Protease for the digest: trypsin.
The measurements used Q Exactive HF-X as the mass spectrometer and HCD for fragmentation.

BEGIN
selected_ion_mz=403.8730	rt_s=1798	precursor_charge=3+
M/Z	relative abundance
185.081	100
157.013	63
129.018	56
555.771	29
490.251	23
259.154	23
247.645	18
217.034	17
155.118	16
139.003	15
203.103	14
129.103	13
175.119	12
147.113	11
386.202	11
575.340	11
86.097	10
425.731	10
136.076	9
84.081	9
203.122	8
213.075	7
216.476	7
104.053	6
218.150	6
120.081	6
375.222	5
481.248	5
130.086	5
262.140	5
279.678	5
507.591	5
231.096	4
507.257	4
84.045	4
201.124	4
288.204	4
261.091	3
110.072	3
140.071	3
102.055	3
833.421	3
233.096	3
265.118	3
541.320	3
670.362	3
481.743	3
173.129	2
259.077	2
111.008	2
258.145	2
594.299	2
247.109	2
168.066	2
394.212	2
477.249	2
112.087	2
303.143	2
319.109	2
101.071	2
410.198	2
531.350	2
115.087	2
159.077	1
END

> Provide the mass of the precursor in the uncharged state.
1208.597 Da, which is the difference m/z − 1.00728 multiplied by 3.

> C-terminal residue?
Arginine, written R.

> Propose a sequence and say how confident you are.
VMEYENRIR (confident, 99%)

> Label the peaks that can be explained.
84.045 is E-H2O immonium, 86.097 is L/I immonium, 102.055 is E immonium, 104.053 is M immonium, 112.087 is R-NH3 immonium, 136.076 is Y immonium, 175.119 is y1, 203.122 is a2, 279.678 is y4^2+, 288.204 is y2, 425.731 is y6^2+, 481.248 is y7-H2O^2+, 481.743 is y7-NH3^2+, 490.251 is y7^2+, 541.320 is y4-NH3, 555.771 is y8^2+, 670.362 is y5-NH3, 833.421 is y6-NH3

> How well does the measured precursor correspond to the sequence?
The theoretical m/z is 403.8730, which gives an error of 0.0 ppm.